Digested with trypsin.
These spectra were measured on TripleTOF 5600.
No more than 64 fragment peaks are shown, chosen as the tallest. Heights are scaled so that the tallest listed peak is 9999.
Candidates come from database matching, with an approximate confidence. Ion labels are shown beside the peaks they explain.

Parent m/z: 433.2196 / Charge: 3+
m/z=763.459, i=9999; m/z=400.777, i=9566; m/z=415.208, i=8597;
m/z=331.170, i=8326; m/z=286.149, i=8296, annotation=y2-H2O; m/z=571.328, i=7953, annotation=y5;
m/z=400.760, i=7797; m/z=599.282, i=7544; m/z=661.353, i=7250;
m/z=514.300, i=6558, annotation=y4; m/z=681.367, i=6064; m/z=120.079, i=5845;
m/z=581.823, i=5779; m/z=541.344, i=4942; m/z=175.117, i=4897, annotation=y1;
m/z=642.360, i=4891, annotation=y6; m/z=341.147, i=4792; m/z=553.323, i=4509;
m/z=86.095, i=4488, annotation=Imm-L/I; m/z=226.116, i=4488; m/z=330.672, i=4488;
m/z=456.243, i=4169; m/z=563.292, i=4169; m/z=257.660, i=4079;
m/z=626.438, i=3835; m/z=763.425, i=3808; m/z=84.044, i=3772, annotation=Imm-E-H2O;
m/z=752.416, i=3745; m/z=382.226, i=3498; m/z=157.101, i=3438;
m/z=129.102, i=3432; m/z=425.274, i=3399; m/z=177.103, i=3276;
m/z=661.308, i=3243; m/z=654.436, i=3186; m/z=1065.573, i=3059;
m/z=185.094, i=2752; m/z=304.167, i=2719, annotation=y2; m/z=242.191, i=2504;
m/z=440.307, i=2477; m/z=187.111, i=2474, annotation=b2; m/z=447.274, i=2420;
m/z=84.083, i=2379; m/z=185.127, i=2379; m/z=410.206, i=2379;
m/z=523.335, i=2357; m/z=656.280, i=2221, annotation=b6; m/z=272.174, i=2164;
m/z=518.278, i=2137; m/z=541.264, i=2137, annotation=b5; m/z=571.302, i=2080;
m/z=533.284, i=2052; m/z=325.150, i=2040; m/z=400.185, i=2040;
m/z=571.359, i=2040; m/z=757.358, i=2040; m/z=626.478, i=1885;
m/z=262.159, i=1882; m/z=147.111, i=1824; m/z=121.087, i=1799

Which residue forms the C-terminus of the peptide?
Arginine [R].

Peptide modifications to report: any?
None.

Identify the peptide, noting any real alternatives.
#1 SVEPQDAGPLER - 0.99

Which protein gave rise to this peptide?
Opioid growth factor receptor (OGFR, Q9NZT2), residues 349 to 360.

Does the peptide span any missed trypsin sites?
There are none.

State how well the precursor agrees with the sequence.
The calculated m/z equals 433.2176; accordingly, the error equals +4.6 ppm.

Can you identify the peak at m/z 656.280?
The signal at m/z 656.280 is annotated b6: the first 6 residues (SVEPQD), charge 1+.